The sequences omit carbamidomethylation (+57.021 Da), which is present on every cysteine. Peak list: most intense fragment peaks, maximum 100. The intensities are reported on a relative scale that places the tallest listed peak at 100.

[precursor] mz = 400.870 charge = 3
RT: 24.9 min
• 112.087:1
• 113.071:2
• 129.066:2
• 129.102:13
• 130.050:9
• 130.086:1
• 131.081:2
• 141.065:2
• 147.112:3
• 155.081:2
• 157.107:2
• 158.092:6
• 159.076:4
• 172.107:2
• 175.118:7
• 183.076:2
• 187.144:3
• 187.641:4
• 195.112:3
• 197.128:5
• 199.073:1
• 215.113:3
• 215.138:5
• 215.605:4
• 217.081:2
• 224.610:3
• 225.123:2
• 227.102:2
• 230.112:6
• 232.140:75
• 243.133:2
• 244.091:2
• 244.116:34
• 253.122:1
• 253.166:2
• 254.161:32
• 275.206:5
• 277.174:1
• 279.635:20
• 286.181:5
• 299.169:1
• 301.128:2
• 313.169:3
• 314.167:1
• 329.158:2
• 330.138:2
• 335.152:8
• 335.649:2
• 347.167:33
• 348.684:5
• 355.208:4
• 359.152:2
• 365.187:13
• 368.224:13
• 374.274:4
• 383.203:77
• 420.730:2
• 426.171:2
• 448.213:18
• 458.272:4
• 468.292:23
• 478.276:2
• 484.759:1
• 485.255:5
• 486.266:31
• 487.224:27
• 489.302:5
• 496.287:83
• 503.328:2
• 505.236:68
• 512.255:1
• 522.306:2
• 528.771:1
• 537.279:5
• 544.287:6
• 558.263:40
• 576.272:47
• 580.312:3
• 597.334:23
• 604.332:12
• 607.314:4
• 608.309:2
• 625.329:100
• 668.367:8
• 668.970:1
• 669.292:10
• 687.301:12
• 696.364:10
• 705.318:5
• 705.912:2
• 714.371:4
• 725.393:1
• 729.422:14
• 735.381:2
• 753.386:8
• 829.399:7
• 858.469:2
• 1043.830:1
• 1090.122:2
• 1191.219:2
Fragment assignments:
* 175.118 = y1
* 232.140 = y2
* 347.167 = y3
* 448.213 = y4
* 224.610 = y4^2
* 505.236 = y5
* 253.122 = y5^2
* 576.272 = y6
* 705.318 = y7
* 254.161 = b2
* 383.203 = b3
* 496.287 = b4
* 625.329 = b5
* 313.169 = b5^2
* 696.364 = b6
* 348.684 = b6^2
* 753.386 = b7
* 157.107 = y1-18
* 158.092 = y1-17
* 215.113 = y2-17
* 329.158 = y3-18
* 330.138 = y3-17
* 215.605 = y4-18^2
* 487.224 = y5-18
* 244.116 = y5-18^2
* 558.263 = y6-18
* 279.635 = y6-18^2
* 687.301 = y7-18
* 478.276 = b4-18
* 607.314 = b5-18
* 608.309 = b5-17
* 735.381 = b7-18
* 355.208 = a3
* 468.292 = a4
* 597.334 = a5
* 668.367 = a6
* 725.393 = a7
* 129.066 = AG internal
* 131.081 = GT-28 internal
* 141.065 = GT-18 internal
* 159.076 = GT internal
* 199.073 = TN[+0.9840]-18 internal
* 215.138 = EL-28 internal
* 217.081 = TN[+0.9840] internal
* 225.123 = EL-18 internal
* 227.102 = PE internal
* 230.112 = AGT internal
* 243.133 = EL internal
* 359.152 = EAGT internal
* 112.087 = imm. R-17
Peptide: RPELEAGTN[+0.9840]GR
P(correct): 0.99
Modified residues: deamidation on N9
Molecular formula: C48H81N17O19
Monoisotopic mass: 1199.5895 Da
Explained intensity: 78%
Protein's organism: Homo sapiens
Measured neutral mass: 1199.588 Da

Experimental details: The sample comes from Homo sapiens. Digestion: trypsin. Fragmentation was done with HCD.